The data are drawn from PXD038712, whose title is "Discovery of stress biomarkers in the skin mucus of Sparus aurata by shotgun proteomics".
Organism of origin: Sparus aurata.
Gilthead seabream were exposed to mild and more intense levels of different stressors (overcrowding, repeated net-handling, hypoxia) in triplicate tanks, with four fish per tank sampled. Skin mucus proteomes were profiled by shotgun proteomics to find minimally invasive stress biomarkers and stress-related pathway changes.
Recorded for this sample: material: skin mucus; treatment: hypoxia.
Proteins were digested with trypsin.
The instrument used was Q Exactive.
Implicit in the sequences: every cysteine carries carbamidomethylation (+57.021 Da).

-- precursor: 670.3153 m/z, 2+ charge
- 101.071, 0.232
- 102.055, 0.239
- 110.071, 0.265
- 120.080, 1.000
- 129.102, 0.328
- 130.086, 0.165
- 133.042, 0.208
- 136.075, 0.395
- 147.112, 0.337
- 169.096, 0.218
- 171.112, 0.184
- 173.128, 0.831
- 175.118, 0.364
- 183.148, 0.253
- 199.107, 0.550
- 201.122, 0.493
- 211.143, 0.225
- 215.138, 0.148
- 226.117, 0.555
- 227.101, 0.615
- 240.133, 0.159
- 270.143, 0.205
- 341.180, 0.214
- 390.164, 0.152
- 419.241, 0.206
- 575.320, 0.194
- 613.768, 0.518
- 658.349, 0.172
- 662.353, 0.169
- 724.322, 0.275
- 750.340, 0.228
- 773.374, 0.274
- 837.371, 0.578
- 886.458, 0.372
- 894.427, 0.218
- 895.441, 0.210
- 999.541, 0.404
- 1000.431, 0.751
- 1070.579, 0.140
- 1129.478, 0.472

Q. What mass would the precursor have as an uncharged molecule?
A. With 1.00728 as the proton mass, (m/z − 1.00728) × 2 = 1338.616 Da.

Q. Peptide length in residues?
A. It has 11 residues.

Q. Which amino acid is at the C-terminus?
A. R (arginine).

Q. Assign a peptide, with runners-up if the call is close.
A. {"LPEYSSEDIMR": 0.99}

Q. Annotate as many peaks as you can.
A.
immonium E 102.055
immonium Y 136.075
y1 175.118
a2 183.148
b2 211.143
int PEY 390.164
y3 419.241
y10++ 613.768
y6 750.340
y7 837.371
y8 1000.431
y9 1129.478

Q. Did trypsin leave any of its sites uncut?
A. No site was missed.

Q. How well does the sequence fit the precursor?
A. Compared with the calculated m/z (670.3136), the error amounts to +2.6 ppm.